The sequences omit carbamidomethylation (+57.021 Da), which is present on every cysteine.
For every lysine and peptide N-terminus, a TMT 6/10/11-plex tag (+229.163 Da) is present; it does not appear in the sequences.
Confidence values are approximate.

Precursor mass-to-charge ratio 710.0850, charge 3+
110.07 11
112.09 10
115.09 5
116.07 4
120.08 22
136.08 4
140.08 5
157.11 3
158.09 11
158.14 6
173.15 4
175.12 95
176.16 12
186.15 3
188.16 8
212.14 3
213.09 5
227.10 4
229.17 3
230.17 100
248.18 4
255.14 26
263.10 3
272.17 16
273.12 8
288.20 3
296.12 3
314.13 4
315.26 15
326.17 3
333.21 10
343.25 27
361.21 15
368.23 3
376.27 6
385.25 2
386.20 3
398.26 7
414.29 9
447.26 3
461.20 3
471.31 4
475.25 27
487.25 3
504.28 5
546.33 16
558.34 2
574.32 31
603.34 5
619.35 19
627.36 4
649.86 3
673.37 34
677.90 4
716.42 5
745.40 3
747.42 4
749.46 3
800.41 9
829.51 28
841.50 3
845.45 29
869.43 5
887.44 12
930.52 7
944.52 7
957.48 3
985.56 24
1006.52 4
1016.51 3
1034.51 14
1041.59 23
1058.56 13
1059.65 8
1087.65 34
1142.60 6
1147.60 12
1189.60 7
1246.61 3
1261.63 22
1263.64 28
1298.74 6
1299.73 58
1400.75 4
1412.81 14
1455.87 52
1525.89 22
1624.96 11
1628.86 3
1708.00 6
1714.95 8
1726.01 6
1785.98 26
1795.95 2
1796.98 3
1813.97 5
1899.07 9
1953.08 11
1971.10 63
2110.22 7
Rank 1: IAGSDGKPDILVTLDR (confident)
Mods: only the fixed ones
Calculated mass: 2127.2305 Da
Error: +1.2 ppm
Intensity explained: 50%
Taxon: Nematostella vectensis
Peak assignments: R-NH3 immonium = 112.09, y1-H2O = 157.11, y1-NH3 = 158.09, y1 = 175.12, whole tag = 230.17, y2-NH3 = 273.12, a1 = 315.26, internal PDI = 326.17, b1 = 343.25, y3-NH3 = 386.20, b2 = 414.29, b3 = 471.31, y4-NH3 = 487.25, y4 = 504.28, b4 = 558.34, y5 = 603.34, internal DGKP = 627.36, b5 = 673.37, y6 = 716.42, y7 = 829.51, y9 = 1041.59, a7 = 1059.65, b7 = 1087.65, b9 = 1299.73, b10 = 1412.81, y11 = 1455.87, b11 = 1525.89, b12 = 1624.96, b13-H2O = 1708.00, y14 = 1714.95, b13 = 1726.01, y15 = 1785.98

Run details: organism=Nematostella vectensis. Sample conditions: material: decellularized mesoglea (extracellular matrix). Proteolytic enzyme: trypsin. Instrument: Q Exactive.